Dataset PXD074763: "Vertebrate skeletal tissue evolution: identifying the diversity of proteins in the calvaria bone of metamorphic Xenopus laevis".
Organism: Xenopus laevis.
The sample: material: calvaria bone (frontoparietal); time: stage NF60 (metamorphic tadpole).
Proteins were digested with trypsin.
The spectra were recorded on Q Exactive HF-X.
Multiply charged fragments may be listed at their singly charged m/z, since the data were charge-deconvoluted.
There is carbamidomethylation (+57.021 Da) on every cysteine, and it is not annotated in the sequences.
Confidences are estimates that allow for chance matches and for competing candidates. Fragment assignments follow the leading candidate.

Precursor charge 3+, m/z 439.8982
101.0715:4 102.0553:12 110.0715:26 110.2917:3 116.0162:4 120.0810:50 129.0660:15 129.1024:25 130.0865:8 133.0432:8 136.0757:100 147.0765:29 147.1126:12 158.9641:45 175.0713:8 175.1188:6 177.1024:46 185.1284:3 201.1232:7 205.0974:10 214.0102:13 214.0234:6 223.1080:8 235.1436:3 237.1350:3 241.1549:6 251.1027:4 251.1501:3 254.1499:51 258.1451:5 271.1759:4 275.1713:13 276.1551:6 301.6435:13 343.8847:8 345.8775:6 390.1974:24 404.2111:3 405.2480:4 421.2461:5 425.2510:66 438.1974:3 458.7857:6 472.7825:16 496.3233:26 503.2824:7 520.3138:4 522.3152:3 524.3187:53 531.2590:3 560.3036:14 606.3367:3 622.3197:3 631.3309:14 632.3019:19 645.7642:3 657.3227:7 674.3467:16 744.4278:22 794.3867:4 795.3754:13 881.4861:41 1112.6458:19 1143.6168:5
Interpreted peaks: y1 147.1126, y2 276.1551, y3 404.2111, y4 503.2824, y6 744.4278, y7 881.4861, y9 1143.6168, b2 175.0713, y1-H2O 129.1024, y1-NH3 130.0865, y2-H2O 258.1451, a2 147.0765, Q immonium 101.0715, E immonium 102.0553, H immonium 110.0715, Y immonium 136.0757
Ranking: {"SSYVHLQVQEK": "secure, 99%"}
PTMs: none
Calculated mass: 1316.6725 Da
Precursor error: +0.2 ppm
Stretches of unproven order: Y3-V4, L6-Q7